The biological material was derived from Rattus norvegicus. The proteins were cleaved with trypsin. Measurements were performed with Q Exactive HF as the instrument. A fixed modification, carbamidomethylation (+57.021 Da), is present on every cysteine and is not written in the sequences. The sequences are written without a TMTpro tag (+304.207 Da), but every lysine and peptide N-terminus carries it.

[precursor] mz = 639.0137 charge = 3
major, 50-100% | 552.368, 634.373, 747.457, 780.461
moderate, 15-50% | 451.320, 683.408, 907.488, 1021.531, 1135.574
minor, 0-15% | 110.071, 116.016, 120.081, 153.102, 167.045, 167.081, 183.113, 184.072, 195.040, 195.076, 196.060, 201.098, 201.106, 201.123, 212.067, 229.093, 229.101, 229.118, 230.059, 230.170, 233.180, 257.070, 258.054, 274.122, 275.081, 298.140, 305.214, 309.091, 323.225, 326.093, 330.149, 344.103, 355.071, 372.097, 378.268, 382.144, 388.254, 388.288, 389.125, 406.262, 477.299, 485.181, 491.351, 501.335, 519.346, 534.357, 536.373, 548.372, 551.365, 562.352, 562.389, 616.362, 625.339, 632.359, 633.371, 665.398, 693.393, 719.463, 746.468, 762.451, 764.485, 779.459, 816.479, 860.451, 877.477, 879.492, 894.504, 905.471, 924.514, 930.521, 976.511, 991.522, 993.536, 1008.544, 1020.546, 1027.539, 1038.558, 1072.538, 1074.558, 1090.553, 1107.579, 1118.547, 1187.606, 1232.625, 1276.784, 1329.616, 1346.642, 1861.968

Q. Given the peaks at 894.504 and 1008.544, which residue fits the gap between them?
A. Spacing 114.040 -> asparagine (N), residue mass 114.043.

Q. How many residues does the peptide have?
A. The peptide has 11 residues.

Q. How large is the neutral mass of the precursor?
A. 1914.019 Da, from (m/z − 1.00728) × 3.

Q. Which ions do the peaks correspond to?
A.
mz,ion
451.320,y1
552.368,y2
683.408,y3
780.461,y4
894.504,y5
1008.544,y6
406.262,b1
519.346,b2
634.373,b3
747.457,b4
907.488,b5
1021.531,b6
1135.574,b7
1232.625,b8
534.357,y2-H2O
665.398,y3-H2O
762.451,y4-H2O
877.477,y5-NH3
991.522,y6-NH3
501.335,b2-H2O
616.362,b3-H2O
1118.547,b7-NH3
1346.642,b9-NH3
378.268,a1
491.351,a2
719.463,a4
879.492,a5
993.536,a6
1107.579,a7
201.098,internal NN-CO
201.106,internal PM-CO
201.123,internal ID-CO
229.093,internal NN
229.101,internal PM
229.118,internal ID
274.122,internal LC
275.081,internal CN
330.149,internal PMT
389.125,internal CNN
305.214,cleaved tag

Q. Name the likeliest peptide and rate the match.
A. {"TIDLCNNPMTK": "firm"}

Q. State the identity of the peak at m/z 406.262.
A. Peak m/z 406.262 -> b1: the first residue (T), charge 1+.